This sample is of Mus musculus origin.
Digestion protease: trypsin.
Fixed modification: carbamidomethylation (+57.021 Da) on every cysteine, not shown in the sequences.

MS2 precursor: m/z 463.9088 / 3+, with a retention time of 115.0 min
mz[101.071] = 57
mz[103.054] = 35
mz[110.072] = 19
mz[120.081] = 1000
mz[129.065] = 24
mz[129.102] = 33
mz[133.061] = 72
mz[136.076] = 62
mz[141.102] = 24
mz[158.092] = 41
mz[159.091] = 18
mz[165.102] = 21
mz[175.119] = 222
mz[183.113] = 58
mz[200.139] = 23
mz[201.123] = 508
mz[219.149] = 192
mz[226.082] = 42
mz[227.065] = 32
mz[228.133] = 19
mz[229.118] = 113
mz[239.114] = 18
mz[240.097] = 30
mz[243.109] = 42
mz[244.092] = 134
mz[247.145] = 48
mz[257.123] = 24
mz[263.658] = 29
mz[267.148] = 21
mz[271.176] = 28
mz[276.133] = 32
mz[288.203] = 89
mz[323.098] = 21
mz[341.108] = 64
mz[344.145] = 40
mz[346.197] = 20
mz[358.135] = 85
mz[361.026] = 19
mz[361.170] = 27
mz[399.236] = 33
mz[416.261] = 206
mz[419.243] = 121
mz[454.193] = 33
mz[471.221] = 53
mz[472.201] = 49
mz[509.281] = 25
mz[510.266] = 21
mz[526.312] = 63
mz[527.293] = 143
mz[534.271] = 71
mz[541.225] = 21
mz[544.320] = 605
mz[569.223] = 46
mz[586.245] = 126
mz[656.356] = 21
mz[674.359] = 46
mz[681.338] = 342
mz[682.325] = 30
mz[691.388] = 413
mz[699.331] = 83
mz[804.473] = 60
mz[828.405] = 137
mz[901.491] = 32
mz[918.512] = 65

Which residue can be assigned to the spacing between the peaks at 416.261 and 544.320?
Gap 128.059: glutamine (Q), residue mass 128.059.

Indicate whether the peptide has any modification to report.
None to report.

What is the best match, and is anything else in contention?
DLDQNLFQQLR
Chance of being right: 99%
Could also be: n/a

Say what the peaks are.
101.071 imm Q | 120.081 imm F | 158.092 y1-NH3 | 175.119 y1 | 200.139 int. NL-CO | 201.123 a2 | 228.133 int. NL | 229.118 b2 | 243.109 int. QN | 244.092 int. DQ | 257.123 int. QQ | 271.176 y2-NH3 | 276.133 int. FQ | 288.203 y2 | 344.145 b3 | 346.197 y5 2+ | 358.135 int. DQN | 399.236 y3-NH3 | 416.261 y3 | 454.193 b4-H2O | 471.221 int. LDQN | 472.201 b4 | 526.312 y4-H2O | 527.293 y4-NH3 | 544.320 y4 | 569.223 b5-NH3 | 586.245 b5 | 674.359 y5-NH3 | 691.388 y5 | 699.331 b6 | 804.473 y6 | 901.491 y7-NH3 | 918.512 y7

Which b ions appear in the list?
b2, b3, b4, b5 and b6.

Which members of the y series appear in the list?
y1, y2, y3, y4, y5, y6 and y7.